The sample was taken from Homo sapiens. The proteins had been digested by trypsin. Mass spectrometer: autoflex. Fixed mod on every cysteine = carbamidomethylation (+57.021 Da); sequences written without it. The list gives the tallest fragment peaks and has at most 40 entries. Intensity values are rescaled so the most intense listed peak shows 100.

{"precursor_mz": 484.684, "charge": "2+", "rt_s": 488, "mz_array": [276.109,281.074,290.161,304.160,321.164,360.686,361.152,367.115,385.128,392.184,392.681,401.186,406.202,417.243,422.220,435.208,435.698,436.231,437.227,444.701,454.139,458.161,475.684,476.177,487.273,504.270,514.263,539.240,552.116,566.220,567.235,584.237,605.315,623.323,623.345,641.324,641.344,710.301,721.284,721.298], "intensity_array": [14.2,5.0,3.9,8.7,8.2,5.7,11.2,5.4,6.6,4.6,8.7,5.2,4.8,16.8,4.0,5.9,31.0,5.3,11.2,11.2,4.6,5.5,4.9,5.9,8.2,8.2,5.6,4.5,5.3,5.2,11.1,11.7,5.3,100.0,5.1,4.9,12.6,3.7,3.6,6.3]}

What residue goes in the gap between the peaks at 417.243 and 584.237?
Spacing 166.994 -> serine (S) with phosphorylation, residue mass 166.998.

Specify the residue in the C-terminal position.
R, that is, arginine.

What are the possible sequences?
1) SCHS[Phospho]LER | good
2) S[Phospho]CHSLER | speculative
The fragments leave the site open.

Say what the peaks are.
304.160 = y2 | 361.152 = y5 2+ | 367.115 = b3-H2O | 385.128 = b3 | 392.184 = y6-H3PO4 2+ | 417.243 = y3 | 435.698 = precursor-H3PO4 2+ | 454.139 = b4-H3PO4 | 475.684 = precursor-H2O 2+ | 476.177 = precursor-NH3 2+ | 552.116 = b4 | 566.220 = y4-H2O | 567.235 = b5-H3PO4 | 584.237 = y4 | 623.323 = y5-H3PO4 | 721.298 = y5

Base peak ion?
The peak at m/z 623.323 comes from y5-H3PO4, that is, the last 5 residues (HSLER), charge 1+ after loss of phosphoric acid.

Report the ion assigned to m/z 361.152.
Peak m/z 361.152 -> y5 2+: the last 5 residues (HSLER), charge 2+.

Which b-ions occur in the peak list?
b3 and b4.

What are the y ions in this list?
y2, y3, y4 and y5.